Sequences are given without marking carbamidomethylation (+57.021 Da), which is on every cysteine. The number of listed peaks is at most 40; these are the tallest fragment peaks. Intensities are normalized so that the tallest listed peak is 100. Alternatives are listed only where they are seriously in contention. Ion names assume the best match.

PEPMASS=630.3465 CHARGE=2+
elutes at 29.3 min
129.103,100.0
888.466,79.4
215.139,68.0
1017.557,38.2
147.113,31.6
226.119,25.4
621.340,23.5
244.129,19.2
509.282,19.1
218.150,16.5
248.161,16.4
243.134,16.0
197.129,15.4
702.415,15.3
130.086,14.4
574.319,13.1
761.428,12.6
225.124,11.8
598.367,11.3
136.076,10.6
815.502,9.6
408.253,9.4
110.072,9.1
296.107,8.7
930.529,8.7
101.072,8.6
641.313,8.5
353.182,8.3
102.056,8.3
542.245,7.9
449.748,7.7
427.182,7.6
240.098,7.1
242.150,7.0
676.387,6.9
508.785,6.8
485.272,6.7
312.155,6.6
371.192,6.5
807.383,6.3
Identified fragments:
- 147.113: y1 +K
- 218.150: y2 +A
- 574.319: y5 +DQL
- 702.415: y6 +K
- 815.502: y7 +L
- 408.253: y7++
- 930.529: y8 +D
- 1017.557: y9 +S
- 509.282: y9++
- 243.134: b2 +EI
- 129.103: y1-H2O
- 130.086: y1-NH3
- 225.124: b2-H2O
- 312.155: b3-H2O
- 427.182: b4-H2O
- 102.056: a1
- 215.139: a2
- 621.340: precursor-H2O++
- 242.150: int. QL
- 244.129: int. KD
- 485.272: int. LKDQ
- 101.072: imm. Q
Peptide matches:
1. EISDLKDQLAK (0.99)
Observed mass: 1258.678 Da
Order not shown by the fragments: E1-I2, D7-L9

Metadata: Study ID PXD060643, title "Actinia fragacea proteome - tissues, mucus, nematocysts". The biological source of the sample is Actinia fragacea. The sample: extract: SDT buffer protein extract, trypsin digest. The digesting enzyme was trypsin. Fragmentation was carried out by HCD, with Q Exactive HF as the instrument.